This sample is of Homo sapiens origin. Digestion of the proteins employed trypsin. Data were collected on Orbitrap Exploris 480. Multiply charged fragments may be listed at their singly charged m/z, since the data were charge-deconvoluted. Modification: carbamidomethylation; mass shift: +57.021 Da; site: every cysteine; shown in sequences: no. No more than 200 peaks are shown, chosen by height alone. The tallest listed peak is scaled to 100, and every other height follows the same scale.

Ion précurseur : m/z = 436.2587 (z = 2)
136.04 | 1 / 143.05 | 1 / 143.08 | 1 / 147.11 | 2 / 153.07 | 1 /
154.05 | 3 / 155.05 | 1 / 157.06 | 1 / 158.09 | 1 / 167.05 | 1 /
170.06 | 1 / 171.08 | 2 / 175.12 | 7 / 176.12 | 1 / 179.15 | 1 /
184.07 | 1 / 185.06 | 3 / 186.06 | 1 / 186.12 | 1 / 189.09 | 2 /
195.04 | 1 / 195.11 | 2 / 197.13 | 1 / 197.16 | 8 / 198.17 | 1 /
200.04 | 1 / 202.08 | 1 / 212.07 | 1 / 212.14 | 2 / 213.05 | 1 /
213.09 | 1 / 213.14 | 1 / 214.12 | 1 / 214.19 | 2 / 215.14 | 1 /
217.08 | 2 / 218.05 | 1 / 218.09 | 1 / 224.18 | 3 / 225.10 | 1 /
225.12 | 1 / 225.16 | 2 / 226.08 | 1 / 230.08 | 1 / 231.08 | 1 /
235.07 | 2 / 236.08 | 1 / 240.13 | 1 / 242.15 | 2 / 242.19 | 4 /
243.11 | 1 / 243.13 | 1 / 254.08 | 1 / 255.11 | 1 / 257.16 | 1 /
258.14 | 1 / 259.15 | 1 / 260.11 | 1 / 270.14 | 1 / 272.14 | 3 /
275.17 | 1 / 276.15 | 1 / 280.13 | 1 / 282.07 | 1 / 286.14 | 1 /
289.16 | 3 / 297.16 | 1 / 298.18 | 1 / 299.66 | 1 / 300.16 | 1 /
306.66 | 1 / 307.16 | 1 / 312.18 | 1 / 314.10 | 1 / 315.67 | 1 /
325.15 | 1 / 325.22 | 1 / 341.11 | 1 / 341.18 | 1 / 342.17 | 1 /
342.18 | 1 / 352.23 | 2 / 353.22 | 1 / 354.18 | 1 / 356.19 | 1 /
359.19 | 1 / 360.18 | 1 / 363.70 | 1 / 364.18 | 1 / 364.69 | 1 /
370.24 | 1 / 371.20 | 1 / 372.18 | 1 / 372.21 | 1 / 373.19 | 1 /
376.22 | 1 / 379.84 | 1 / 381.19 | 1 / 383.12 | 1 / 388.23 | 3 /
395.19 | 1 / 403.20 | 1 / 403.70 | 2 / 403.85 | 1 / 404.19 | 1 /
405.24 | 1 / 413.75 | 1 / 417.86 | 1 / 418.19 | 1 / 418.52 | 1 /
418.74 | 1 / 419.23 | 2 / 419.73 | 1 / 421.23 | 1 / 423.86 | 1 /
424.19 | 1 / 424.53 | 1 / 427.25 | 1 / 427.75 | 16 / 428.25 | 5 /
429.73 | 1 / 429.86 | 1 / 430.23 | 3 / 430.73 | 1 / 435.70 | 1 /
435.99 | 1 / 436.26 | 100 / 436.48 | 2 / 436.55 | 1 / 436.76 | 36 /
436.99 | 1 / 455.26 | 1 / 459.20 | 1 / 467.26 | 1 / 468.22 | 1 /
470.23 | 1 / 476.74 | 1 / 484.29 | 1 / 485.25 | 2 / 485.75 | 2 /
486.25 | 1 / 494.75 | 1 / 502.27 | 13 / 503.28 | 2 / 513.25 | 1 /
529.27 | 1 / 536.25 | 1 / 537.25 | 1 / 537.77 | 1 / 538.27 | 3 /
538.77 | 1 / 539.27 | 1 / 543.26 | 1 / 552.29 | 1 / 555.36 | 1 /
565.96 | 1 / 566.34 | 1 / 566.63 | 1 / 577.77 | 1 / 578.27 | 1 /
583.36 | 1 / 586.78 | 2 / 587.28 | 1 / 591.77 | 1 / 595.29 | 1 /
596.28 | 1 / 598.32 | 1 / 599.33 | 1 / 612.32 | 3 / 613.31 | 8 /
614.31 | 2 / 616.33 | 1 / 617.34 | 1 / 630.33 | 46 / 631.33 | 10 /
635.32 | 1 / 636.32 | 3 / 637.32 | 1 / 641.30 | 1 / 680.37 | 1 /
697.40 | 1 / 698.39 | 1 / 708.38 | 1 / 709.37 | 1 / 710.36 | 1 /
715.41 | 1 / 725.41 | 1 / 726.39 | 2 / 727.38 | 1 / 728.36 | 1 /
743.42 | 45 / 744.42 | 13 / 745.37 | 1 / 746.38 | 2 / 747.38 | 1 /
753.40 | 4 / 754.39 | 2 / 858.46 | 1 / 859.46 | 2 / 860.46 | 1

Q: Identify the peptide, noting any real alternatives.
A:
1. KLQNVNR	99%

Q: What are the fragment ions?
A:
* 175.12 = y1 +R
* 289.16 = y2 +N
* 388.23 = y3 +V
* 502.27 = y4 +N
* 630.33 = y5 +Q
* 315.67 = y5²⁺
* 743.42 = y6 +L
* 372.21 = y6²⁺
* 242.19 = b2 +KL
* 370.24 = b3 +Q
* 484.29 = b4 +N
* 583.36 = b5 +V
* 697.40 = b6 +N
* 158.09 = y1-NH3
* 272.14 = y2-NH3
* 371.20 = y3-NH3
* 485.25 = y4-NH3
* 613.31 = y5-NH3
* 726.39 = y6-NH3
* 363.70 = y6-NH3²⁺
* 224.18 = b2-H2O
* 225.16 = b2-NH3
* 352.23 = b3-H2O
* 353.22 = b3-NH3
* 467.26 = b4-NH3
* 680.37 = b6-NH3
* 214.19 = a2
* 555.36 = a5
* 427.25 = parent-H2O²⁺
* 427.75 = parent-NH3²⁺
* 436.26 = parent²⁺
* 186.12 = internal NV-CO
* 214.12 = internal NV
* 242.15 = internal LQ
* 243.11 = internal QN
* 356.19 = internal LQN
* 455.26 = internal LQNV
* 176.12 = y1+i
* 428.25 = parent-NH3²⁺+i
* 436.76 = parent²⁺+i
* 486.25 = y4-NH3+i
* 503.28 = y4+i
* 614.31 = y5-NH3+i
* 631.33 = y5+i
* 744.42 = y6+i

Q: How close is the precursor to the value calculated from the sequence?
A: Theoretical m/z = 436.2591, thus error = -0.8 ppm.